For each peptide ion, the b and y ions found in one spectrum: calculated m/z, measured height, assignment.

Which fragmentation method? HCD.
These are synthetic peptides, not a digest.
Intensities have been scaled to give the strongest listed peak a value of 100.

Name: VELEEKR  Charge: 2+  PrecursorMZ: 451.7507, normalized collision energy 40
175.119 / 78 = y1, 229.118 / 51 = b2, 303.214 / 55 = y2, 337.695 / 12 = y5^2+, 432.257 / 30 = y3, 561.299 / 52 = y4
674.383 / 100 = y5, 803.426 / 56 = y6

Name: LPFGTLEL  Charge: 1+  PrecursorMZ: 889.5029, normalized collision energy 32
211.144 / 55 = b2, 358.213 / 28 = b3, 415.234 / 26 = b4, 516.282 / 100 = b5, 629.366 / 42 = b6, 758.408 / 70 = b7
776.419 / 96 = y7

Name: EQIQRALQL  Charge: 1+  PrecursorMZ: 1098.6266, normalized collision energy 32
258.108 / 45 = b2, 260.160 / 11 = y2, 371.193 / 25 = b3, 499.251 / 16 = b4, 600.383 / 21 = y5, 655.352 / 77 = b5
726.389 / 26 = b6, 728.441 / 19 = y6, 839.473 / 30 = b7, 841.525 / 14 = y7, 967.532 / 93 = b8, 969.584 / 100 = y8

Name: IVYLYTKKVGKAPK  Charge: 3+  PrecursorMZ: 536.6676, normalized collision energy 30
147.113 / 1 = y1, 213.160 / 18 = b2, 244.166 / 10 = y2, 315.203 / 4 = y3, 376.223 / 3 = b3, 478.816 / 2 = y9^2+
500.319 / 4 = y5, 560.348 / 15 = y10^2+, 599.388 / 3 = y6, 616.890 / 12 = y11^2+, 698.422 / 100 = y12^2+, 727.482 / 3 = y7
747.956 / 27 = y13^2+, 855.577 / 2 = y8, 956.625 / 2 = y9, 1119.688 / 2 = y10

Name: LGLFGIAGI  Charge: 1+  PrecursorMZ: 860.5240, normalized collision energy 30
171.113 / 40 = b2, 189.123 / 13 = y2, 260.160 / 40 = y3, 284.197 / 47 = b3, 430.266 / 16 = y5, 431.265 / 91 = b4
488.287 / 100 = b5, 601.371 / 82 = b6, 672.408 / 18 = b7, 729.429 / 11 = b8

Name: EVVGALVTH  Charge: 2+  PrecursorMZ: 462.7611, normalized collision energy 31
156.077 / 57 = y1, 229.118 / 42 = b2, 235.142 / 1 = y4^2+, 257.124 / 99 = y2, 270.661 / 1 = y5^2+, 348.706 / 4 = y7^2+
356.193 / 32 = y3, 456.245 / 1 = b5, 469.277 / 28 = y4, 540.314 / 19 = y5, 597.336 / 100 = y6, 696.404 / 48 = y7

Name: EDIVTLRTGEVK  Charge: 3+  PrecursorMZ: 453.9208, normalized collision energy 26
147.113 / 7 = y1, 245.077 / 4 = b2, 246.181 / 12 = y2, 345.201 / 2 = y6^2+, 401.743 / 10 = y7^2+, 452.267 / 100 = y8^2+
501.801 / 69 = y9^2+, 533.293 / 1 = y5, 558.343 / 16 = y10^2+, 615.856 / 5 = y11^2+

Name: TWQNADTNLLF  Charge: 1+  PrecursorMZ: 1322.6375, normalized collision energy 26
288.134 / 5 = b2, 416.193 / 7 = b3, 530.236 / 6 = b4, 601.273 / 19 = b5, 716.300 / 19 = b6, 817.348 / 17 = b7
907.452 / 8 = y8, 931.390 / 24 = b8, 1035.510 / 10 = y9, 1044.474 / 100 = b9, 1157.559 / 38 = b10

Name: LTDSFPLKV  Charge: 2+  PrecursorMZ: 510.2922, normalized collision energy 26
118.086 / 3 = y1, 215.139 / 41 = b2, 246.181 / 15 = y2, 330.166 / 5 = b3, 359.265 / 2 = y3, 417.198 / 4 = b4
453.750 / 4 = y8^2+, 456.318 / 40 = y4, 564.266 / 4 = b5, 603.386 / 11 = y5, 661.319 / 3 = b6, 690.419 / 20 = y6
774.403 / 5 = b7, 805.445 / 100 = y7, 902.498 / 2 = b8, 906.493 / 57 = y8

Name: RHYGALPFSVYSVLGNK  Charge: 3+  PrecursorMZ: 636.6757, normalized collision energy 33
147.113 / 18 = y1, 216.134 / 6 = y4^2+, 229.119 / 2 = b3^2+, 257.630 / 9 = b4^2+, 261.156 / 11 = y2, 293.148 / 13 = b5^2+
318.177 / 22 = y3, 349.690 / 15 = b6^2+, 390.716 / 2 = y7^2+, 398.217 / 9 = b7^2+, 431.261 / 20 = y4, 514.252 / 7 = b4
515.267 / 7 = b9^2+, 530.330 / 9 = y5, 557.301 / 14 = y10^2+, 585.289 / 36 = b5, 605.827 / 5 = y11^2+, 617.362 / 25 = y6
698.373 / 100 = b6, 780.425 / 39 = y7, 795.426 / 2 = b7, 824.436 / 3 = b15^2+, 876.459 / 2 = y16^2+, 879.493 / 7 = y8
942.494 / 6 = b8, 966.525 / 27 = y9, 1029.526 / 7 = b9, 1113.594 / 9 = y10, 1128.595 / 4 = b10, 1210.647 / 7 = y11

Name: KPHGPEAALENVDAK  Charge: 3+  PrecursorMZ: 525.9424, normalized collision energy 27
147.113 / 5 = y1, 218.150 / 22 = y2, 226.155 / 18 = b2, 323.669 / 12 = b6^2+, 333.177 / 12 = y3, 359.188 / 32 = b7^2+
363.214 / 5 = b3, 394.711 / 94 = y7^2+, 420.235 / 3 = b4, 430.230 / 3 = y8^2+, 432.245 / 8 = y4, 451.248 / 37 = b9^2+
465.748 / 1 = y9^2+, 515.769 / 17 = b10^2+, 546.288 / 41 = y5, 572.791 / 6 = b11^2+, 622.325 / 3 = b12^2+, 646.331 / 6 = b6
675.331 / 81 = y6, 675.836 / 14 = y13^2+, 679.839 / 6 = b13^2+, 715.357 / 3 = b14^2+, 717.368 / 23 = b7, 724.362 / 2 = y14^2+
788.405 / 100 = b8, 859.452 / 17 = y8, 901.489 / 10 = b9, 930.489 / 6 = y9, 1030.532 / 1 = b10